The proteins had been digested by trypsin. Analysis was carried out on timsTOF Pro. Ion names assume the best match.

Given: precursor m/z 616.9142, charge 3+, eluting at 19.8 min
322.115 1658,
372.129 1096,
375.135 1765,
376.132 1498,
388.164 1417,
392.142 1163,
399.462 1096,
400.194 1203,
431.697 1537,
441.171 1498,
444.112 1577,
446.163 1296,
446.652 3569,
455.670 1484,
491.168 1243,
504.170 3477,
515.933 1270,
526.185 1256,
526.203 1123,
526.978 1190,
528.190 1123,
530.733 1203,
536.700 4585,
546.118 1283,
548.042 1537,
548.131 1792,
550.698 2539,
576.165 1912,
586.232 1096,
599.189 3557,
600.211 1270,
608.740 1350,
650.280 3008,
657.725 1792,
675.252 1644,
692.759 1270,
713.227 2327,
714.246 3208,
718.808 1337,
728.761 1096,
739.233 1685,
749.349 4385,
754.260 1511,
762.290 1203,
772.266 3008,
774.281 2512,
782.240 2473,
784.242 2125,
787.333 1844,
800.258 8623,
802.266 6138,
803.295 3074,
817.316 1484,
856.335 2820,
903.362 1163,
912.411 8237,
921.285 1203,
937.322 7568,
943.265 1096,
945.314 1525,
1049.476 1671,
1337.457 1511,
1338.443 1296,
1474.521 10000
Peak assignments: internal VC[+57.0215]D at 375.14, internal SHY at 388.16, internal HYV at 400.19, b_9++ at 550.70, b_5 at 599.19, y_5 at 650.28, b_6 at 713.23, y_12++ at 718.81, b_12-H2O++ at 728.76, y_6 at 749.35, a_7 at 772.27, b_7-H2O at 782.24, b_7 at 800.26, y_14++ at 856.34, y_7 at 912.41, b_8 at 937.32, y_8 at 1049.48, b_12 at 1474.52
Putative IDs:
- HC[+57.0215]DADNSHYVC[+57.0215]DLDK, firm, 99%
Chemical formula: C74H109N23O29S2; Calculated mass: 1847.7203 Da; Precursor error: +0.3 ppm; Matched intensity: 45%; Cleavages seen: 9 of 14; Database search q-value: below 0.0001; Neutral mass: 1847.721 Da